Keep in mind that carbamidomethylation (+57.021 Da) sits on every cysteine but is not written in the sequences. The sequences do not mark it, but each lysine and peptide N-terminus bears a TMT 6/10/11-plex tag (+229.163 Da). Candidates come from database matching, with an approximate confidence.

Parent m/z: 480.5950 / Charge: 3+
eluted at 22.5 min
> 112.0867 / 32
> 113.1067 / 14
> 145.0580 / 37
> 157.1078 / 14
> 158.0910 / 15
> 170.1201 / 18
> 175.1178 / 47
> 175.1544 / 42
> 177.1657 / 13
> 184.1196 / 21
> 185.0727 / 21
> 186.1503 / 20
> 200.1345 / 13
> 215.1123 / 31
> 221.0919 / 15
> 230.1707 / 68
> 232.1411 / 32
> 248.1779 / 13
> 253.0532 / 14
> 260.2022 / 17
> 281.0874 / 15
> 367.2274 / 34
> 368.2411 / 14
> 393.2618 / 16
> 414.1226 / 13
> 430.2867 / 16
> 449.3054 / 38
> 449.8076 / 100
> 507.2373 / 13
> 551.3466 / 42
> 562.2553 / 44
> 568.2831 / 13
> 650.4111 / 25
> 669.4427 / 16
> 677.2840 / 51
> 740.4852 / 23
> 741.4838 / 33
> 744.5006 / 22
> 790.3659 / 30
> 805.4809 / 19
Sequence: HLAVIDGGSEGR
Reliability: high
Alternatives: none close
Chemical formula: C58[13C]4H103N18[15N]O20 | Error: -6.9 ppm | Matched intensity: 45% | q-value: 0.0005 | From protein: 1-phosphatidylinositol 4-kinase (HaLaN_22904, A0A6A0A0V8) | Precursor neutral mass: 1438.763 Da | Residues whose order the peaks leave open: L2-A3, G7-E10
Ions assigned: y1 (175.1178), y2 (232.1411), y6 (562.2553), y7 (677.2840), y8 (790.3659), b1 (367.2274), b1++ (184.1196), b3 (551.3466), b4 (650.4111), y1-H2O (157.1078), y1-NH3 (158.0910), y2-NH3 (215.1123), immonium R-NH3 (112.0867), tag ion (230.1707)

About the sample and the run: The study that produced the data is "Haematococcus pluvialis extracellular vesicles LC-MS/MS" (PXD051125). Cleaved with trypsin.